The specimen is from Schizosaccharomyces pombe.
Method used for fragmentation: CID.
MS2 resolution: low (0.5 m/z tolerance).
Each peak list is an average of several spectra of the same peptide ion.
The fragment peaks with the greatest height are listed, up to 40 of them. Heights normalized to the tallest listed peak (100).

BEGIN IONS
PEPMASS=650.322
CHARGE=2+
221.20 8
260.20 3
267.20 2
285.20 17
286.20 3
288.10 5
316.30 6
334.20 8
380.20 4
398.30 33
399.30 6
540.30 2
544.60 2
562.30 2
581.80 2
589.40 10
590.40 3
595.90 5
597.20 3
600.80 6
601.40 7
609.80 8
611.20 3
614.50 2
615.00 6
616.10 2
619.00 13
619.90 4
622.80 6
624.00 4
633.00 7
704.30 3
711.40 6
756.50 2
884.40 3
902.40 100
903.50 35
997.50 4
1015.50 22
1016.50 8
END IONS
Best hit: M(ox)HLPTDTAGGGVK (0.90)
PTMs: oxidation on M1
Elemental formula: C54H90N16O19S
Intensity explained: 65%
From protein: Uncharacterized protein PYUK71.03c (SPAPYUK71.03c, Q9UT00)
Protein positions: 23-35
Organism: Schizosaccharomyces pombe
Stretches of unproven order: M1-H2, P4-D6, T7-G10, G11-K13
Peak assignments:
589.40: y7
902.40: y10
1015.50: y11
285.20: b2
398.30: b3
711.40: b6
997.50: b10
267.20: b2-H2O
380.20: b3-H2O
590.40: y7 M+1
903.50: y10 M+1
1016.50: y11 M+1